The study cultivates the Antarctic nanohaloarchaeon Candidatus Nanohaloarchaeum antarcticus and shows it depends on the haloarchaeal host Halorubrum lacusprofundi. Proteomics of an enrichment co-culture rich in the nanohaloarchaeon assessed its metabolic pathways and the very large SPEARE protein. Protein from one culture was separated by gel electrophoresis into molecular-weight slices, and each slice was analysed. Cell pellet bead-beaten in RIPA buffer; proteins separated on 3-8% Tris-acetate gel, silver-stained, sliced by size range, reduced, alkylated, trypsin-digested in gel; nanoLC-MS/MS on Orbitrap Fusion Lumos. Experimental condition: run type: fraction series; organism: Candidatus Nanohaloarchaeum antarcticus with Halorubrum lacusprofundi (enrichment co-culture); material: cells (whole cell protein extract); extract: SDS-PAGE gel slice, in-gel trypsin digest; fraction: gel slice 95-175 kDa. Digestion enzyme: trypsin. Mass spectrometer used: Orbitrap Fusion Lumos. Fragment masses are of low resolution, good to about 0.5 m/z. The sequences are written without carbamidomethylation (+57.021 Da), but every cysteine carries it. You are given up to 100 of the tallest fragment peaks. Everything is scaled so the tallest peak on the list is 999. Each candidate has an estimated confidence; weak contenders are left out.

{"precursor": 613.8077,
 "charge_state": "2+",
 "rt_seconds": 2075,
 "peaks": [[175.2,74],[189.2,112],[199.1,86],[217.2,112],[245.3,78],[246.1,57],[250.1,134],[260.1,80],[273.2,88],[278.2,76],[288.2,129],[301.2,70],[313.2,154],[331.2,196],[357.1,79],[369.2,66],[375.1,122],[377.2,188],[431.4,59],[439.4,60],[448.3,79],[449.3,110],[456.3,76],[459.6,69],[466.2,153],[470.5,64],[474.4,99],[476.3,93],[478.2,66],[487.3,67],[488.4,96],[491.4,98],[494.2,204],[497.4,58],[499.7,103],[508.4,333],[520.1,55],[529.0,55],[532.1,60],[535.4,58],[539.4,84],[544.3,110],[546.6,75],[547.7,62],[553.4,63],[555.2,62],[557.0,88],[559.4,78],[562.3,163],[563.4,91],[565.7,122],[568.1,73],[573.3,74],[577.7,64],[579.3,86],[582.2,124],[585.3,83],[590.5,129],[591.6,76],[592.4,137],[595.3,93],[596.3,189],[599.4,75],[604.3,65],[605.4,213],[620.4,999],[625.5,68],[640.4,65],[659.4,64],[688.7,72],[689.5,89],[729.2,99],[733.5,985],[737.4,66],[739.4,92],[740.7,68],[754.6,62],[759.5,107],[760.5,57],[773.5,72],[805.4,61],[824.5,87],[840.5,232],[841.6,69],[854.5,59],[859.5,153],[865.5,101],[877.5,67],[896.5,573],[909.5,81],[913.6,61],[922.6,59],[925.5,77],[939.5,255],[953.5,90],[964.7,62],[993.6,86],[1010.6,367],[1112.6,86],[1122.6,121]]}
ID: DTNYLGSVMVK 0.99
Modifications: none
Chemical formula: C53H87N13O18S
Calculated mass: 1225.6013 Da
Matched intensity: 37%
Bonds covered: 7 of 10
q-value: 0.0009
Stretches of unproven order: D1-T2, M9-K11
Peak annotations: 189.2 is a(2); 199.1 is b(2)-H2O; 217.2 is b(2); 313.2 is b(3)-H2O; 331.2 is b(3); 377.2 is y(3); 466.2 is a(4); 476.3 is y(4); 494.2 is b(4); 563.4 is y(5); 579.3 is a(5); 620.4 is y(6); 733.5 is y(7); 896.5 is y(8); 953.5 is a(9); 1010.6 is y(9)